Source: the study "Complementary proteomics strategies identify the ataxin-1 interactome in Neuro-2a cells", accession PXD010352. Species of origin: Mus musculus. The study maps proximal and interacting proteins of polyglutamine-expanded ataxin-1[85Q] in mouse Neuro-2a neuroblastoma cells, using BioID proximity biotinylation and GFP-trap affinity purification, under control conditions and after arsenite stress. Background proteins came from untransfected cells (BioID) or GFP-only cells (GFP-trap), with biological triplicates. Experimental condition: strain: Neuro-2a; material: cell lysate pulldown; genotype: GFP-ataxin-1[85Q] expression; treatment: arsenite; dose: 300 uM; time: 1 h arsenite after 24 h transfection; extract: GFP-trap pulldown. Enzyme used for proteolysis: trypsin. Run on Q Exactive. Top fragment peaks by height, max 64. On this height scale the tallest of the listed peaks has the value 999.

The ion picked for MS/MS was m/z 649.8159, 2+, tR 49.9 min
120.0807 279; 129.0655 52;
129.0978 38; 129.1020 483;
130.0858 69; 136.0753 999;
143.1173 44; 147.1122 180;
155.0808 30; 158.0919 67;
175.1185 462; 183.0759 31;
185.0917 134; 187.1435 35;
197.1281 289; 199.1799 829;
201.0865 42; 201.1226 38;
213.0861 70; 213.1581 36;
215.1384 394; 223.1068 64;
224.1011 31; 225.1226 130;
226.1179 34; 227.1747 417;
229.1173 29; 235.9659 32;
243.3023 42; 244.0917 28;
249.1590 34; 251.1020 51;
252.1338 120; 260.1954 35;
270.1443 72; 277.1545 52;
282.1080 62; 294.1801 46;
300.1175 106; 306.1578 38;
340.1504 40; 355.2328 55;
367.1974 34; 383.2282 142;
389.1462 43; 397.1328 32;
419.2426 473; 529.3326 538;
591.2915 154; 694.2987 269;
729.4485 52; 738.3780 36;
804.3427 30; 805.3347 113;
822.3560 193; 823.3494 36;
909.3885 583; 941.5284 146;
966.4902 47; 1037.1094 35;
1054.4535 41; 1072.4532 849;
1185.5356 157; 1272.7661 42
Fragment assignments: 175.1185: y1 +R, 306.1578: y2 +M, 419.2426: y3 +L, 591.2915: y5 +GD, 694.2987: y6 +C, 822.3560: y7 +Q, 909.3885: y8 +S, 1072.4532: y9 +Y, 1185.5356: y10 +L, 227.1747: b2 +IL, 158.0919: y1-NH3, 804.3427: y7-H2O, 805.3347: y7-NH3, 199.1799: a2, 201.1226: int(DL-CO), 223.1068: int(YS-CO), 229.1173: int(DL), 249.1590: int(LY-CO), 251.1020: int(YS), 277.1545: int(LY), 389.1462: int(CGDL), 136.0753: immonium Y
Call: ILYSQCGDLMR
Conf.: very high, 99%
Mods: none
Monoisotopic mass: 1297.6159 Da
Mass error: +1.1 ppm
Share of listed intensity explained: 58%
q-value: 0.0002
Source protein: Myosin light chain 6B (Myl6b, Q8CI43)
Location: 83-93
Precursor neutral mass: 1297.617 Da
Residues whose order the peaks leave open: G7-D8